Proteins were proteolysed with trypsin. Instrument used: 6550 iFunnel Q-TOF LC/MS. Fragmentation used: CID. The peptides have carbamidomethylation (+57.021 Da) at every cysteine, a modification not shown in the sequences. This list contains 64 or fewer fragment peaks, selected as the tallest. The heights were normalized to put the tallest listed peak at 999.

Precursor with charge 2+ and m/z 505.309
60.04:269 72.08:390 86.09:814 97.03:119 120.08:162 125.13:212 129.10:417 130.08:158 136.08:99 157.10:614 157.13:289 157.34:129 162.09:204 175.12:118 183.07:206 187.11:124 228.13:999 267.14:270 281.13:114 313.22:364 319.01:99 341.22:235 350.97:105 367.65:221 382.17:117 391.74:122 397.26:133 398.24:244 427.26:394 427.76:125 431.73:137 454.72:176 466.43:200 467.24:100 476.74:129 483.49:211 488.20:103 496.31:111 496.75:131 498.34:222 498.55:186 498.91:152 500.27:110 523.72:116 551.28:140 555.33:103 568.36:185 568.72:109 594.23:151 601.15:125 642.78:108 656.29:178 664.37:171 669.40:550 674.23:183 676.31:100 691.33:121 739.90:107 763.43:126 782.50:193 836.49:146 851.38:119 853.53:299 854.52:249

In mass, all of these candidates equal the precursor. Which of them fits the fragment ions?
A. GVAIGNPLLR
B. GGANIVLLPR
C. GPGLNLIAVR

Answer: A

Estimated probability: 90%
Marked peaks: 72.08 immonium V, 86.09 immonium L/I, 129.10 a2, 157.10 b2, 175.12 y1, 228.13 b3, 313.22 a4, 341.22 b4, 391.74 y7²⁺, 398.24 b5, 427.26 y8²⁺, 496.31 p-H2O²⁺, 498.34 y4, 669.40 y6, 782.50 y7, 836.49 y8-NH3, 853.53 y8